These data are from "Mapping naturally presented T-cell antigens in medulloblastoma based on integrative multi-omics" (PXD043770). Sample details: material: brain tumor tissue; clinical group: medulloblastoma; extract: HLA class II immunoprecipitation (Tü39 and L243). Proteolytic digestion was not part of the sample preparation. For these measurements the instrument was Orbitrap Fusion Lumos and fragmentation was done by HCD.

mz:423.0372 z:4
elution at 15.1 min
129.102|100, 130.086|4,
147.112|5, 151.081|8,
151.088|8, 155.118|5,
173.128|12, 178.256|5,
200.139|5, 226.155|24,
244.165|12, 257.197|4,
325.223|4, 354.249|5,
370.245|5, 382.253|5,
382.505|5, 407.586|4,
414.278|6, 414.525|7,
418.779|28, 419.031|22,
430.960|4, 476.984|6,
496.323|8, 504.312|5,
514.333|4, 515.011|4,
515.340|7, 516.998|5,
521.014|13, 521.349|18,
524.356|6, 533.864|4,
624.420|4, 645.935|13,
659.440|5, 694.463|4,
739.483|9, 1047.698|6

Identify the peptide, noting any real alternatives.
{"KAAKPKVVKPKKAAPK": "99%"}

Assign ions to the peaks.
129.10 y1-H2O
130.09 y1-NH3
147.11 y1
200.14 b2
226.16 y2-H2O
244.17 y2
325.22 PKV internal
354.25 KPK internal
370.25 y7++
418.78 prec-NH3++++
419.03 prec-NH3++++ iso1
430.96 y12+++
496.32 b5
514.33 y5
515.01 b15+++
521.01 y15+++
521.35 y15+++ iso1
524.36 b10++
624.42 b6
645.94 y12++
739.48 y7
1047.70 b10

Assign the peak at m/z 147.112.
The ion y1 accounts for m/z 147.112: the last residue (K), charge 1+.

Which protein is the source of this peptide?
Histone H1.2 (H1-2, P16403), residues 196 to 211.

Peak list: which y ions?
y1, y2, y5, y7, y12 and y15.

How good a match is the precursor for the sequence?
Against the calculated m/z of 423.0370, the error is +0.5 ppm.